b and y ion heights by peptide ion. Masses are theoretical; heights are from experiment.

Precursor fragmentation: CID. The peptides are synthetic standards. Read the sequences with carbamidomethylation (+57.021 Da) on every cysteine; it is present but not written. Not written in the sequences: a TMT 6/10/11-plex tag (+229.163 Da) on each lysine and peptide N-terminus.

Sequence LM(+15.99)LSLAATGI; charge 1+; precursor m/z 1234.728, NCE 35
```
mz[343.254]=2 <b1>
mz[490.290]=6 <b2>
mz[603.374]=18 <b3>
mz[690.406]=21 <b4>
mz[745.445]=4 <y8>
mz[803.490]=29 <b5>
mz[874.527]=80 <b6>
mz[892.481]=2 <y9>
mz[945.564]=100 <b7>
mz[1046.612]=90 <b8>
mz[1103.633]=68 <b9>
```

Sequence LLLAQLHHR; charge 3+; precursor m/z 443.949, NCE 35
```
mz[156.593]=1 <y2²⁺>
mz[175.119]=42 <y1>
mz[225.122]=24 <y3²⁺>
mz[281.664]=17 <y4²⁺>
mz[312.178]=68 <y2>
mz[343.254]=9 <b1>
mz[345.693]=8 <y5²⁺>
mz[381.212]=17 <y6²⁺>
mz[437.754]=98 <y7²⁺>
mz[449.237]=49 <y3>
mz[456.338]=36 <b2>
mz[494.296]=3 <y8²⁺>
mz[509.834]=31 <b7²⁺>
mz[562.321]=67 <y4>
mz[569.422]=100 <b3>
mz[578.364]=55 <b8²⁺>
mz[640.460]=52 <b4>
mz[690.379]=18 <y5>
mz[761.417]=9 <y6>
mz[768.518]=62 <b5>
mz[881.602]=33 <b6>
mz[1018.661]=7 <b7>
```

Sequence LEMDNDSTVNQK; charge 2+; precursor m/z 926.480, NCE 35
```
mz[343.254]=11 <b1>
mz[376.276]=31 <y1>
mz[472.297]=20 <b2>
mz[504.334]=13 <y2>
mz[510.780]=2 <y7²⁺>
mz[603.337]=10 <b3>
mz[618.377]=30 <y3>
mz[625.315]=1 <y9²⁺>
mz[690.835]=5 <y10²⁺>
mz[717.446]=19 <y4>
mz[718.364]=89 <b4>
mz[755.356]=1 <y11²⁺>
mz[818.493]=15 <y5>
mz[832.407]=17 <b5>
mz[905.525]=100 <y6>
mz[947.434]=81 <b6>
mz[1020.552]=16 <y7>
mz[1034.466]=14 <b7>
mz[1134.595]=67 <y8>
mz[1135.514]=25 <b8>
mz[1234.582]=12 <b9>
mz[1249.622]=17 <y9>
mz[1348.625]=12 <b10>
mz[1380.663]=15 <y10>
mz[1476.684]=29 <b11>
mz[1509.705]=11 <y11>
```

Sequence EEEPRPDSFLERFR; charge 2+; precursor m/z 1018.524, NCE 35
```
mz[359.213]=6 <b1>
mz[478.288]=9 <y3>
mz[488.255]=11 <b2>
mz[617.298]=37 <b3>
mz[658.820]=1 <b9²⁺>
mz[661.852]=4 <y10²⁺>
mz[710.378]=14 <y11²⁺>
mz[714.351]=3 <b4>
mz[715.362]=3 <b10²⁺>
mz[774.900]=10 <y12²⁺>
mz[779.883]=3 <b11²⁺>
mz[839.421]=19 <y13²⁺>
mz[857.934]=3 <b12²⁺>
mz[867.484]=6 <y6>
mz[870.452]=10 <b5>
mz[931.468]=53 <b13²⁺>
mz[954.516]=100 <y7>
mz[967.505]=6 <b6>
mz[1069.542]=1 <y8>
mz[1082.532]=77 <b7>
mz[1166.595]=6 <y9>
mz[1322.696]=1 <y10>
mz[1419.749]=20 <y11>
mz[1548.792]=4 <y12>
mz[1558.759]=13 <b11>
mz[1677.834]=6 <y13>
mz[1714.860]=3 <b12>
mz[1861.928]=7 <b13>
```

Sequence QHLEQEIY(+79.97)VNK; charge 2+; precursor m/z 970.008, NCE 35
```
mz[358.229]=46 <b1>
mz[376.276]=80 <y1>
mz[433.240]=2 <b5²⁺>
mz[473.254]=17 <y5²⁺>
mz[490.319]=44 <y2>
mz[495.288]=60 <b2>
mz[554.303]=8 <b7²⁺>
mz[589.387]=45 <y3>
mz[601.805]=6 <y7²⁺>
mz[608.372]=69 <b3>
mz[675.818]=7 <b8²⁺>
mz[722.868]=2 <y9²⁺>
mz[725.352]=5 <b9²⁺>
mz[737.414]=100 <b4>
mz[782.374]=8 <b10²⁺>
mz[791.397]=43 <y10²⁺>
mz[832.417]=69 <y4>
mz[865.473]=97 <b5>
mz[945.501]=63 <y5>
mz[994.516]=78 <b6>
mz[1074.543]=5 <y6>
mz[1107.600]=75 <b7>
mz[1202.602]=4 <y7>
mz[1331.645]=19 <y8>
mz[1350.629]=32 <b8>
mz[1444.729]=40 <y9>
mz[1449.698]=21 <b9>
mz[1563.741]=37 <b10>
mz[1581.788]=53 <y10>
```

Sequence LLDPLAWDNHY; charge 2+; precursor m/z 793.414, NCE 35
```
mz[319.140]=2 <y2>
mz[343.254]=10 <b1>
mz[433.183]=2 <y3>
mz[456.338]=2 <b2>
mz[459.709]=7 <y7²⁺>
mz[548.210]=2 <y4>
mz[571.365]=23 <b3>
mz[702.877]=100 <b10²⁺>
mz[734.289]=3 <y5>
mz[781.502]=3 <b5>
mz[805.326]=1 <y6>
mz[852.539]=7 <b6>
mz[1015.463]=14 <y8>
mz[1038.619]=4 <b7>
mz[1130.490]=2 <y9>
mz[1153.646]=7 <b8>
mz[1243.574]=16 <y10>
mz[1267.688]=6 <b9>
```

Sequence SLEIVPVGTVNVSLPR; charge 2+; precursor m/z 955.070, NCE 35
```
mz[317.202]=4 <b1>
mz[430.286]=6 <b2>
mz[472.288]=4 <y4>
mz[559.329]=41 <b3>
mz[672.413]=45 <b4>
mz[685.399]=2 <y6>
mz[771.481]=55 <b5>
mz[784.468]=2 <y7>
mz[868.534]=1 <b6>
mz[885.515]=2 <y8>
mz[942.537]=3 <y9>
mz[967.603]=3 <b7>
mz[1024.624]=1 <b8>
mz[1041.605]=2 <y10>
mz[1125.672]=1 <b9>
mz[1138.658]=100 <y11>
mz[1237.726]=24 <y12>
mz[1350.810]=13 <y13>
mz[1437.851]=1 <b12>
mz[1479.853]=6 <y14>
mz[1592.937]=3 <y15>
```

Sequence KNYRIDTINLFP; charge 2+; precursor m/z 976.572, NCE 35
```
mz[624.877]=16 <b6²⁺>
mz[626.340]=1 <y10²⁺>
mz[675.401]=2 <b7²⁺>
mz[731.943]=4 <b8²⁺>
mz[788.964]=34 <b9²⁺>
mz[845.506]=49 <b10²⁺>
mz[919.040]=100 <b11²⁺>
mz[932.509]=1 <y8>
mz[1248.746]=3 <b6>
mz[1462.878]=1 <b8>
```

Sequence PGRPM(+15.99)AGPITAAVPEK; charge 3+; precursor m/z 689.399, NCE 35
```
mz[301.689]=11 <y3²⁺>
mz[376.276]=14 <y1>
mz[505.318]=5 <y2>
mz[561.818]=5 <b9²⁺>
mz[602.371]=100 <y3>
mz[612.342]=11 <b10²⁺>
mz[637.398]=5 <b4>
mz[647.861]=23 <b11²⁺>
mz[701.440]=29 <y4>
mz[732.913]=88 <b13²⁺>
mz[772.477]=7 <y5>
mz[843.514]=4 <y6>
mz[845.961]=4 <b15²⁺>
mz[944.561]=4 <y7>
mz[1464.819]=4 <b13>
```

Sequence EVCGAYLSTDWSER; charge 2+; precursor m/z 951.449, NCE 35
```
mz[359.213]=18 <b1>
mz[391.194]=2 <y3>
mz[458.281]=13 <b2>
mz[577.273]=100 <y4>
mz[578.767]=16 <y9²⁺>
mz[618.312]=12 <b3>
mz[675.333]=11 <b4>
mz[692.300]=4 <y5>
mz[746.370]=25 <b5>
mz[793.348]=5 <y6>
mz[880.380]=16 <y7>
mz[909.434]=29 <b6>
mz[993.464]=12 <y8>
mz[1022.518]=27 <b7>
mz[1109.550]=8 <b8>
mz[1156.527]=16 <y9>
mz[1210.598]=2 <b9>
mz[1227.564]=8 <y10>
mz[1284.585]=17 <y11>
mz[1325.625]=92 <b10>
mz[1444.616]=23 <y12>
mz[1511.704]=3 <b11>
mz[1543.685]=21 <y13>
mz[1598.736]=3 <b12>
mz[1727.778]=11 <b13>
```

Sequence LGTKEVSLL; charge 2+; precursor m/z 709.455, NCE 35
```
mz[343.254]=9 <b1>
mz[400.276]=3 <b2>
mz[429.794]=7 <b4²⁺>
mz[494.316]=78 <b5²⁺>
mz[501.323]=4 <b3>
mz[543.850]=66 <b6²⁺>
mz[587.366]=100 <b7²⁺>
mz[643.908]=76 <b8²⁺>
mz[858.581]=2 <b4>
mz[917.587]=5 <y6>
mz[987.624]=3 <b5>
mz[1018.635]=4 <y7>
mz[1075.656]=24 <y8>
mz[1086.692]=3 <b6>
mz[1173.724]=1 <b7>
```

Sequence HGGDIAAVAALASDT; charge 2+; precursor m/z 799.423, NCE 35
```
mz[322.124]=1 <y3>
mz[393.162]=3 <y4>
mz[426.232]=15 <b7²⁺>
mz[475.766]=27 <b8²⁺>
mz[506.246]=7 <y5>
mz[511.285]=64 <b9²⁺>
mz[546.804]=100 <b10²⁺>
mz[577.283]=6 <y6>
mz[596.299]=4 <b4>
mz[603.346]=50 <b11²⁺>
mz[638.864]=34 <b12²⁺>
mz[648.320]=7 <y7>
mz[682.380]=18 <b13²⁺>
mz[709.383]=4 <b5>
mz[739.894]=95 <b14²⁺>
mz[747.388]=8 <y8>
mz[780.420]=7 <b6>
mz[818.425]=1 <y9>
mz[851.457]=12 <b7>
mz[889.463]=1 <y10>
mz[950.526]=26 <b8>
mz[1021.563]=15 <b9>
mz[1092.600]=16 <b10>
mz[1205.684]=12 <b11>
mz[1276.721]=2 <b12>
```

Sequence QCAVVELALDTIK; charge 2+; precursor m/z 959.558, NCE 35
```
mz[358.229]=12 <b1>
mz[376.276]=42 <y1>
mz[489.360]=14 <y2>
mz[518.259]=18 <b2>
mz[589.297]=38 <b3>
mz[590.407]=100 <y3>
mz[688.365]=62 <b4>
mz[705.434]=30 <y4>
mz[787.433]=46 <b5>
mz[818.518]=30 <y5>
mz[889.556]=42 <y6>
mz[916.476]=69 <b6>
mz[1002.640]=35 <y7>
mz[1029.560]=40 <b7>
mz[1100.597]=41 <b8>
mz[1131.682]=40 <y8>
mz[1213.681]=23 <b9>
mz[1230.751]=47 <y9>
mz[1328.708]=83 <b10>
mz[1329.819]=52 <y10>
mz[1400.856]=13 <y11>
mz[1429.756]=8 <b11>
mz[1542.840]=5 <b12>
mz[1560.887]=23 <y12>
```